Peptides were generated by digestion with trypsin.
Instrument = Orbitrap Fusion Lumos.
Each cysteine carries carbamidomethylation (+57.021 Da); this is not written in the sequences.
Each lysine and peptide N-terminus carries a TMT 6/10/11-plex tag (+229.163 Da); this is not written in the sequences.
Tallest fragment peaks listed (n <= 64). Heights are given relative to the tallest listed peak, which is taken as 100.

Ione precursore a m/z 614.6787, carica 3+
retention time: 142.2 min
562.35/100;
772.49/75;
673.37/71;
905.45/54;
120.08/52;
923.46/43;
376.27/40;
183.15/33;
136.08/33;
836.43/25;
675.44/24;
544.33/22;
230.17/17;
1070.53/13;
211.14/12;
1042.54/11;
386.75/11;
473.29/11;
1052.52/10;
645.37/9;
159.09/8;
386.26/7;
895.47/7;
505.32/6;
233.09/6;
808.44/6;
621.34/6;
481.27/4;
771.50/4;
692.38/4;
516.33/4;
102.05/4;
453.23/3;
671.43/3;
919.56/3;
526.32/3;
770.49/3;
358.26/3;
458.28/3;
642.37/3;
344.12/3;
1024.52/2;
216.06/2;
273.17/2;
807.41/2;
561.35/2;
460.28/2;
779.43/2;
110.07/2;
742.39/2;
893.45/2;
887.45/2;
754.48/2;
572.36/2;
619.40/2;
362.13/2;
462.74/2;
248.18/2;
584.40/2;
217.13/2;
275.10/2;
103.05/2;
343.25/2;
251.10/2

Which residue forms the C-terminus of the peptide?
K, that is, lysine.

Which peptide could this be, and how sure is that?
GVSAEYSFPIWK
Reliability: 0.99

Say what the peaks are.
imm E (102.05); imm F (120.08); imm Y (136.08); imm W (159.09); int(PI-CO) (183.15); int(PI) (211.14); intact tag (230.17); int(YS-H2O) (233.09); int(YS) (251.10); y2-NH3++ (273.17); a2+ (358.26); y1+ (376.27); b2+ (386.26); y4++ (386.75); y5++ (460.28); b3+ (473.29); a4+ (516.33); b4-H2O+ (526.32); b4+ (544.33); y2+ (562.35); a5+ (645.37); b5+ (673.37); y3+ (675.44); y4-H2O+ (754.48); y4+ (772.49); a6+ (808.44); b6+ (836.43); a7+ (895.47); b7-H2O+ (905.45); y5+ (919.56); b7+ (923.46); a8+ (1042.54); b8-H2O+ (1052.52); b8+ (1070.53)